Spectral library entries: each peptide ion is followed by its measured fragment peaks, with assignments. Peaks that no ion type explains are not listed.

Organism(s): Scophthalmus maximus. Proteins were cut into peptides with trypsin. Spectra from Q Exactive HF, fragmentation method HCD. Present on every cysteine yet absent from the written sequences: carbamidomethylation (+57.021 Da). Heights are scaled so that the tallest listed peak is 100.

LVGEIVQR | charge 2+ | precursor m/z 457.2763
#1 175.119 Th, 7 y1
#2 185.165 Th, 55 a2
#3 213.159 Th, 13 b2
#4 270.181 Th, 3 b3
#5 286.150 Th, 3 y2-NH3
#6 402.248 Th, 6 y3
#7 515.332 Th, 10 y4
#8 644.373 Th, 3 y5
#9 701.393 Th, 100 y6
#10 800.466 Th, 15 y7
Certainty: 99%